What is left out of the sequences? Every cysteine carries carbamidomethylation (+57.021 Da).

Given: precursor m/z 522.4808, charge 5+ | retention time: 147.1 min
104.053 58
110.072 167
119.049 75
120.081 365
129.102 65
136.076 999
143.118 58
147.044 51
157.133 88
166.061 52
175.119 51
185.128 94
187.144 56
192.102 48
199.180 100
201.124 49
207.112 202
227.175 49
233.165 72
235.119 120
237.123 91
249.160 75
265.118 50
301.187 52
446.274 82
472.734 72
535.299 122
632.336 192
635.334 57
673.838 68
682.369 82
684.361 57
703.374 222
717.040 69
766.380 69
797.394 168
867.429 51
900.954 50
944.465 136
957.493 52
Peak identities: 175.12 (y1 +R), 446.27 (y4 +TVA), 632.34 (y6 +GE), 703.37 (y7 +A), 900.95 (y16++), 957.49 (y17++ +L), 684.36 (y18+++ +H), 207.11 (a2), 157.13 (int. AL-CO), 185.13 (int. AL), 199.18 (int. LL-CO), 201.12 (int. TV), 227.18 (int. LL), 235.12 (int. PH), 237.12 (int. YT-CO), 265.12 (int. YT), 110.07 (H immonium), 120.08 (F immonium), 136.08 (Y immonium)
What it could be:
1. YALLPHLYTLFHQ[+0.9840]AHVAGETVAR: 90%
PTMs: deamidation on Q13 | Chemical formula: C122H182N32O32 | Precursor error: +3.0 ppm | Observed mass: 2607.368 Da

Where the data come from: The origin of the sample is Homo sapiens. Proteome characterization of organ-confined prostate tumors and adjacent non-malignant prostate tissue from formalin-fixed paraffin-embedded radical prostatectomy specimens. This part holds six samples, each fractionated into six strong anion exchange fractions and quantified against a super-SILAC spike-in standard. The sample: material: prostate tissue, FFPE radical prostatectomy; extract: whole cell protein extract, FASP digest; method: super-SILAC spike-in, SAX fractionation, Q Exactive. Proteins were subjected to digestion with trypsin. These are HCD spectra.